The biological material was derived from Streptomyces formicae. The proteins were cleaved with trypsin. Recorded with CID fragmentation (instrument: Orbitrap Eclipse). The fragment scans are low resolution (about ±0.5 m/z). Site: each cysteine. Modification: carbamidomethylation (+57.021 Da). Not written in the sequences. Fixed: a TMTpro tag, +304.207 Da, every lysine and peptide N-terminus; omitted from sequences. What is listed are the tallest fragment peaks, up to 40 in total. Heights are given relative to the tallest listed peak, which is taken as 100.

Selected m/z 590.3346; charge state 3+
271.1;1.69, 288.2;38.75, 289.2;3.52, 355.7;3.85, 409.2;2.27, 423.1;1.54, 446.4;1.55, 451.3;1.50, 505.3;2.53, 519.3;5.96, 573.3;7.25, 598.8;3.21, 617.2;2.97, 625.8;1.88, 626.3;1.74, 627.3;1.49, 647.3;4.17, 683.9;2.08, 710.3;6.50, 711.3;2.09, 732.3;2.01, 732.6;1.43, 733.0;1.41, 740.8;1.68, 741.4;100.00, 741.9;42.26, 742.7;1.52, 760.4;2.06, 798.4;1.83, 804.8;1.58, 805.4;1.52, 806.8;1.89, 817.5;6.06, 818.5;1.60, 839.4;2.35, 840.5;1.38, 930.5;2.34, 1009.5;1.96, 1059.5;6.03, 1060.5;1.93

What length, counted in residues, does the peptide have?
13 residues in total.

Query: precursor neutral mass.
1767.982 Da. Working: subtract the proton mass 1.00728 from the m/z, then multiply by 3.

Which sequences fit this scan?
VDQLGLEHGLDLR, 99%

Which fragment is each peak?
288.2 is y2, 355.7 is y6(2+), 409.2 is b5(2+), 505.3 is y9(2+), 519.3 is b2, 573.3 is y5, 598.8 is b8(2+), 647.3 is b3, 710.3 is y6, 711.3 is y6 M+1, 741.4 is b11(2+), 760.4 is b4, 817.5 is b5, 818.5 is b5 M+1, 839.4 is y7, 840.5 is y7 M+1, 930.5 is b6, 1059.5 is b7, 1060.5 is b7 M+1

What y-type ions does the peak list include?
y2, y5, y6, y7 and y9.

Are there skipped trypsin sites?
None were missed.

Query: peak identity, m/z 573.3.
Identity of m/z 573.3: y5 - the last 5 residues (GLDLR), charge 1+.